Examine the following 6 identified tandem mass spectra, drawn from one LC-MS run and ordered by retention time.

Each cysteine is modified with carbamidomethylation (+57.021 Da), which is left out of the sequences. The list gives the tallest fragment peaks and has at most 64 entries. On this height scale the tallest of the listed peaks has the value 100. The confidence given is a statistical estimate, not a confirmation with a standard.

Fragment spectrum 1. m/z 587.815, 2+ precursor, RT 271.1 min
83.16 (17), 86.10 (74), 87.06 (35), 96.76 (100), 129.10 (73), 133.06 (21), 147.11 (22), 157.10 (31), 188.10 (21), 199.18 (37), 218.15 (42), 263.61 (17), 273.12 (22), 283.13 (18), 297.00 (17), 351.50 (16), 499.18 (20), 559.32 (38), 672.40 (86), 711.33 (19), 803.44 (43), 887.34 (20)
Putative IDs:
1) VGNTMIGQGVAK (99%)
Matched intensity: 59% | Protein match: Prostaglandin reductase 1 (TRIADDRAFT_28673, B3S436) | Neutral mass: 1173.615 Da | Residues whose order the peaks leave open: V1-G2, N3-T4, G7-V10
Matched peaks: 86.10 is immonium L/I | 87.06 is immonium N | 129.10 is a2+ | 147.11 is y1+ | 157.10 is b2+ | 218.15 is y2+ | 273.12 is GNT internal | 559.32 is y6+ | 672.40 is y7+ | 803.44 is y8+

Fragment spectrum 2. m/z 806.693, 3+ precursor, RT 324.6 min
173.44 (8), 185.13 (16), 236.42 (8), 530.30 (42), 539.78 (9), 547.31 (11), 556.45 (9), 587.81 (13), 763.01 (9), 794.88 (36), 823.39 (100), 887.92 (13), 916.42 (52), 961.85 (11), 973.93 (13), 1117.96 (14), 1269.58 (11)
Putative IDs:
1) LAGDDDGEGPSDDDGAERVIASTR (90%)
Matched intensity: 76% | Protein match: VPS10 domain-containing protein (TRIADDRAFT_64119, B3S340) | Neutral mass: 2417.057 Da | Residues whose order the peaks leave open: L1-A2, G3-D5, P10-D13, G15-R24
Matched peaks: 185.13 is b2+ | 530.30 is y10++ | 587.81 is y11++ | 794.88 is y15++ | 823.39 is y16++ | 887.92 is y17++ | 916.42 is y18++ | 973.93 is y19++

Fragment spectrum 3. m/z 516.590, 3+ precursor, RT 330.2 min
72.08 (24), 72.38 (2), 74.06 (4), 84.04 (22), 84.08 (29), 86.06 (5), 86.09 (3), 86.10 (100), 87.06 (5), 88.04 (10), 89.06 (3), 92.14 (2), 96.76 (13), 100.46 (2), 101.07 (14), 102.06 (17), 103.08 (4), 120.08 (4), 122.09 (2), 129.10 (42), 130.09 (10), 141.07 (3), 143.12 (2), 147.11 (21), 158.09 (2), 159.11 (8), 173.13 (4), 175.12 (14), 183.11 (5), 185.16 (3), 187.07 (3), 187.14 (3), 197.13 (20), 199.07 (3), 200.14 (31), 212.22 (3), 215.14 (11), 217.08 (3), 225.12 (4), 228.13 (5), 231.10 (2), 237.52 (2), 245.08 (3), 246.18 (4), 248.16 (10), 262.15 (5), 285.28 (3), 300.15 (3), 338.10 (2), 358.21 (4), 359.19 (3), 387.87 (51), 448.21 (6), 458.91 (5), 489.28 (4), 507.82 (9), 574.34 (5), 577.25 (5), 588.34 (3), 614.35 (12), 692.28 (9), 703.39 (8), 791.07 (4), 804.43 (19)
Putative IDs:
1) SVKADLIEDEGESR (90%)
Matched intensity: 41% | Protein match: Acetyl-CoA carboxylase (TRIADDRAFT_22916, B3RSH2) | Neutral mass: 1546.748 Da | Residues whose order the peaks leave open: S1-L6, I7-E8, G11-E12
Matched peaks: 72.08 is immonium V | 84.04 is immonium E-H2O | 84.08 is immonium K-NH3 | 86.10 is immonium L/I | 88.04 is immonium D | 102.06 is immonium E | 158.09 is y1-NH3+ | 159.11 is a2+ | 175.12 is y1+ | 262.15 is y2+ | 300.15 is ADL internal | 448.21 is y4+ | 577.25 is y5+ | 614.35 is b6+ | 692.28 is y6+

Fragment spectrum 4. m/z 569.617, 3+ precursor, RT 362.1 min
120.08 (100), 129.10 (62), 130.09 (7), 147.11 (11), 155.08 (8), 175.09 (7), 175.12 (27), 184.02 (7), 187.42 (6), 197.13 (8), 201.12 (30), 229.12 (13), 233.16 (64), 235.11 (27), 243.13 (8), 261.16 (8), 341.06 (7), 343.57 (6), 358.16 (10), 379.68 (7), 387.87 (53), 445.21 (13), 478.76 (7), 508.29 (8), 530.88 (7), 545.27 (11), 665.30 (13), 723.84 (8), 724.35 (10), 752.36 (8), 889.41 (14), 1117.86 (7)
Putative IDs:
1) IFVEESIHDEYVAR (90%)
Matched intensity: 56% | Protein match: 10-formyltetrahydrofolate dehydrogenase (TRIADDRAFT_37496, B3RUH8) | Neutral mass: 1705.829 Da | Residues whose order the peaks leave open: I1-F2, V3-E5, S6-I7, D9-E10, Y11-A13
Matched peaks: 120.08 is immonium F | 175.12 is y1+ | 201.12 is SI internal | 229.12 is VE internal | 233.16 is a2+ | 261.16 is b2+ | 358.16 is VEE internal | 445.21 is y7++ | 508.29 is y4+ | 545.27 is y9++ | 665.30 is y11-H2O++ | 723.84 is y12++ | 752.36 is y6+ | 889.41 is y7+

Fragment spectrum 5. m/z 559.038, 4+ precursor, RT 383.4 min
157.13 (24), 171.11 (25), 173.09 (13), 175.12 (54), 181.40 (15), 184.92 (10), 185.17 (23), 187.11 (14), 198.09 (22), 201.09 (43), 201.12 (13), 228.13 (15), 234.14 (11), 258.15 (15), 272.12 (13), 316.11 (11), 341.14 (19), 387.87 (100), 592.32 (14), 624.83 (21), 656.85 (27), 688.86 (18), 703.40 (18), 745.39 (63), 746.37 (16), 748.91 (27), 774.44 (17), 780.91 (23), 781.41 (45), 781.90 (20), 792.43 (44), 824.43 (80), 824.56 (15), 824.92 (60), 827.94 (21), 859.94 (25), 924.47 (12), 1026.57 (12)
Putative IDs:
1) AVGSAEASAIEAIGKAEAERM[Oxidation]R (90%)
Matched intensity: 44% | Protein match: Band 7 domain-containing protein (TRIADDRAFT_28679, B3S497) | Neutral mass: 2232.123 Da | Residues whose order the peaks leave open: A1-V2, S4-A5, E11-M21
Matched peaks: 171.11 is b2+ | 175.12 is y1+ | 228.13 is b3+ | 272.12 is AEA internal | 656.85 is y12-CH4SO++ | 688.86 is y12++ | 745.39 is y13++ | 748.91 is y14-CH4SO++ | 780.91 is y14++ | 792.43 is y15-CH4SO++ | 824.43 is y15++ | 827.94 is y16-CH4SO++ | 859.94 is y16++ | 924.47 is y17++

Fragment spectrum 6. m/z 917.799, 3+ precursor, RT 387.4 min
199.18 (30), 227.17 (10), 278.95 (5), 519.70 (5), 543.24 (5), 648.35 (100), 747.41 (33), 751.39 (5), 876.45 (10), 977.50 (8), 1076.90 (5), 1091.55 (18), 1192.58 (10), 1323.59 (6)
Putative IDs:
1) IINDEALSKFDAIETNTEVPFQTR (90%)
Matched intensity: 90% | Protein match: Presequence protease, mitochondrial (TRIADDRAFT_25744, B3RYN5) | Neutral mass: 2750.375 Da | Residues whose order the peaks leave open: N3-E14, P20-R24
Matched peaks: 199.18 is a2+ | 227.17 is b2+ | 648.35 is y5+ | 747.41 is y6+ | 751.39 is b7-H2O+ | 876.45 is y7+ | 977.50 is y8+ | 1091.55 is y9+ | 1192.58 is y10+

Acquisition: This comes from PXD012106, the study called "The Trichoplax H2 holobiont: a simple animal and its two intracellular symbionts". Taxonomy: Trichoplax sp. H2. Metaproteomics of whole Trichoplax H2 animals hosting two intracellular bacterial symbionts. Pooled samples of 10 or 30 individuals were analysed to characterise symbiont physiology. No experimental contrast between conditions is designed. FASP digestion of pooled Trichoplax (10 or 30 animals), 0.8-3 ug peptide, nanoLC 75 cm C18 column with 460 min gradient, Q Exactive Plus. Sample details: material: whole animals. The protein sample was treated with trypsin for digestion. Ions fragmented via HCD.